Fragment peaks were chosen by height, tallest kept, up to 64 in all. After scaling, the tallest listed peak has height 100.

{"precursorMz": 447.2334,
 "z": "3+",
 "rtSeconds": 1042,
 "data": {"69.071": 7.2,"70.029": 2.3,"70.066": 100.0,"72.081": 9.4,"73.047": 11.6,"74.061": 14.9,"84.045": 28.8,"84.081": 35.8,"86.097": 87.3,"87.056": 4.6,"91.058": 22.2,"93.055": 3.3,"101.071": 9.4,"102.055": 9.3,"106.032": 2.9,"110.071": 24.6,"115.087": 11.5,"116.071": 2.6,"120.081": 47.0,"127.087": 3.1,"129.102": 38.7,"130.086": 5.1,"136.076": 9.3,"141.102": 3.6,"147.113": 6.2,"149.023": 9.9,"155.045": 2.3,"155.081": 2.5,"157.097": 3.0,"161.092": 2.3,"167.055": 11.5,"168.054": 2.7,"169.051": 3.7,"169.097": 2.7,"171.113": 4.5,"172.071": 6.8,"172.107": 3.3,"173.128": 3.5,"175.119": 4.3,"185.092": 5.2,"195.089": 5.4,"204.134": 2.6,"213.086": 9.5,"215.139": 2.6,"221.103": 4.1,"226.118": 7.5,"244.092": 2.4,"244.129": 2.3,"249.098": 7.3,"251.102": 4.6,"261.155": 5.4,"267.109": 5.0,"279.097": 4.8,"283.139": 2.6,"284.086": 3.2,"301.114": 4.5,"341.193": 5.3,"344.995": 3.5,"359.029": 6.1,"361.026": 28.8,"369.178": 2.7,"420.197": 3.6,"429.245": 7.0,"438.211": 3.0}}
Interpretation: IGNEIIETEHGK (moderate, 80%)
Annotated peaks: 86.097 -> Imm-L/I, 129.102 -> y1-H2O+, 84.081 -> Imm-K-NH3, 84.045 -> Imm-E-H2O, 110.071 -> Imm-H, 74.061 -> y1++, 102.055 -> Imm-E, 147.113 -> y1+, 341.193 -> y3+, 130.086 -> y1-NH3+, 87.056 -> Imm-N, 301.114 -> GNE internal, 171.113 -> b2+, 204.134 -> y2+

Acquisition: Protease for the digest: trypsin. How were the ions fragmented? By HCD.